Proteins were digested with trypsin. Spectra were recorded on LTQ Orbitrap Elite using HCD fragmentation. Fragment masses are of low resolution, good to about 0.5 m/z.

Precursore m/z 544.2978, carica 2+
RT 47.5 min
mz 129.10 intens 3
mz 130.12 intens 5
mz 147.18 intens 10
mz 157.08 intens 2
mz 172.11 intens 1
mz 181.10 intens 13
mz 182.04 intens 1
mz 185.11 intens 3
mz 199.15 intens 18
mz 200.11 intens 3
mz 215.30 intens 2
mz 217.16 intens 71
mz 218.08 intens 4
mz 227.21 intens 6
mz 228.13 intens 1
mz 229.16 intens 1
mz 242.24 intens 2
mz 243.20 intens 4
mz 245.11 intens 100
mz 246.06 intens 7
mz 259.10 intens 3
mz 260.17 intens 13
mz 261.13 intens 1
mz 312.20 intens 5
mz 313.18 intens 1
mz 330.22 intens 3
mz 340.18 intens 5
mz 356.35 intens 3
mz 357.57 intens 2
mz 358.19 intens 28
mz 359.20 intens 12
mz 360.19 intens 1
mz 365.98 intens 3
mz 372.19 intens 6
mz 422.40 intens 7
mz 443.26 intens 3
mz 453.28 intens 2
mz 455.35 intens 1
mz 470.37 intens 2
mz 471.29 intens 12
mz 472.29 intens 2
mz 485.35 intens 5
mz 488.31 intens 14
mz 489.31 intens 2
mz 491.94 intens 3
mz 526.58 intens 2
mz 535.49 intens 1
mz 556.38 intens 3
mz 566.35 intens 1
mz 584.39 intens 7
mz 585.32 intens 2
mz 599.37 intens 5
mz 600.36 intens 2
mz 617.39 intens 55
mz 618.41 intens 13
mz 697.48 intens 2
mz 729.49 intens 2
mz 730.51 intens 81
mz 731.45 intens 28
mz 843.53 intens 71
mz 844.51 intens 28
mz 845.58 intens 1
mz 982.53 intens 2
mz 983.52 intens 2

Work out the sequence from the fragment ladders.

The precursor ion at m/z 544.2978 carries charge 2+, so its neutral mass is 1086.581 Da.

y ladder (C-terminus first), start = water + proton (19.018):
y1 147.18: +128.16 = K/Q
y2 260.17: +112.99 = L/I
y4 488.31: +228.14 = a gap that fits D + L/I, or E + V, or M + P, or N + N (order open)
y5 617.39: +129.08 = E
y6 730.51: +113.12 = L/I
y7 843.53: +113.02 = L/I
Gap from the last y ion to MH+: 244.06 = a gap that fits D + E, or F + P, or L/I + M, or M(+15.99) + P (order open)

The b ions, taken from the N-terminus, build up from a proton (1.007):
b2 245.11: +244.10 = a gap that fits D + E, or F + P, or L/I + M, or M(+15.99) + P (order open)
b3 358.19: +113.08 = L/I
b4 471.29: +113.10 = L/I
b6 729.49: +258.20 = maybe E + E
Interval from the last b ion to the full peptide (MH+ less H2O): 340.09 = a gap, not read here

b 729.49 plus y 488.31 differs from the neutral mass plus two protons by 129.20 = E
b 729.49 plus y 260.17 differs from the neutral mass plus two protons by 98.94 = V

These steps get as far as <gap 244.10>LLEEVL(K/Q), leaving the gaps open. Mass does not tell L from I, so L stands for either.

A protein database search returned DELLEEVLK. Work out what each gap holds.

244.10 = DE (calculated 244.070)
Total: 1086.581 Da calculated, 1086.581 Da from the precursor.

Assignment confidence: 99%
Explained peaks: [(129.10, "y1-H2O"), (130.12, "y1-NH3"), (147.18, "y1"), (217.16, "a2"), (227.21, "b2-H2O"), (243.20, "y2-NH3"), (245.11, "b2"), (260.17, "y2"), (330.22, "a3"), (340.18, "b3-H2O"), (358.19, "b3"), (365.98, "y6++"), (422.40, "y7++"), (443.26, "a4"), (453.28, "b4-H2O"), (470.37, "y4-H2O"), (471.29, "b4"), (472.29, "b4 isotope"), (488.31, "y4"), (489.31, "y4 isotope"), (599.37, "y5-H2O"), (617.39, "y5"), (618.41, "y5 isotope"), (729.49, "b6"), (730.51, "y6"), (731.45, "y6 isotope"), (843.53, "y7"), (844.51, "y7 isotope")]